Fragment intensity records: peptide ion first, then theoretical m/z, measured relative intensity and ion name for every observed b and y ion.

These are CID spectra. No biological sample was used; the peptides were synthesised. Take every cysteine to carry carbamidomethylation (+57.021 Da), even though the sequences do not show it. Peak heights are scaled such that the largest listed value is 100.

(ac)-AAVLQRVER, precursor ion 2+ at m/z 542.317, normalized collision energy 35
• [909.5153 100] = b8
• [175.1190 32] = y1
• [284.1605 28] = b3
• [403.2299 13] = y3
• [185.0921 12] = b2
• [681.4042 10] = b6
• [780.4727 10] = b7
• [450.2747 9] = y7^2
• [485.7932 7] = y8^2
• [304.1616 6] = y2
• [397.2445 6] = b4
• [400.7405 6] = y6^2
• [800.4737 6] = y6
• [525.3031 5] = b5
• [687.3896 5] = y5
• [344.1985 2] = y5^2
• [559.3311 2] = y4
• [341.2057 1] = b6^2

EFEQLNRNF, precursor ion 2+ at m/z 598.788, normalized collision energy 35
• [516.2489 100] = b8^2
• [550.2732 15] = y4
• [406.1609 8] = b3
• [436.2303 8] = y3
• [663.3573 8] = y5
• [917.4476 8] = b7
• [280.1292 5] = y2
• [647.3035 5] = b5
• [791.4158 5] = y6
• [277.1183 2] = b2
• [534.2195 2] = b4
• [920.4584 2] = y7

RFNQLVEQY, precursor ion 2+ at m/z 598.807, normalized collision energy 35
• [758.4308 100] = b6
• [508.2696 31] = b8^2
• [887.4734 27] = b7
• [439.1823 24] = y3
• [659.3624 20] = b5
• [444.2403 17] = b7^2
• [1015.5320 14] = b8
• [310.1397 11] = y2
• [538.2507 9] = y4
• [379.7190 8] = b6^2
• [182.0812 6] = y1
• [546.2783 6] = b4
• [651.3348 4] = y5
• [418.2197 3] = b3
• [330.1848 2] = b5^2
• [779.3934 1] = y6

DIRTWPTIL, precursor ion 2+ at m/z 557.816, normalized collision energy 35
• [492.2691 100] = b8^2
• [672.3464 33] = b5
• [443.2864 31] = y4
• [870.4468 17] = b7
• [983.5309 12] = b8
• [443.7609 6] = y7^2
• [245.1860 5] = y2
• [385.2194 5] = b3
• [435.7271 4] = b7^2
• [486.2671 2] = b4
• [730.4134 2] = y6
• [769.3992 2] = b6
• [886.5145 2] = y7
• [629.3657 1] = y5

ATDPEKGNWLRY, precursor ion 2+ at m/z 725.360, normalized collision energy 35
• [581.8038 100] = y9^2
• [808.4100 25] = y6
• [634.8228 22] = b11^2
• [639.3173 10] = y10^2
• [936.5050 10] = y7
• [468.7561 9] = y7^2
• [1162.6003 6] = y9
• [338.1823 5] = y2
• [451.2664 5] = y3
• [637.3456 5] = y4
• [689.8411 5] = y11^2
• [751.3886 5] = y5
• [500.2302 4] = b9^2
• [514.2144 4] = b5
• [813.3737 3] = b8
• [1065.5476 3] = y8
• [385.1718 2] = b4
• [533.2775 2] = y8^2
• [642.3093 2] = b6
• [999.4531 1] = b9
• [1112.5371 1] = b10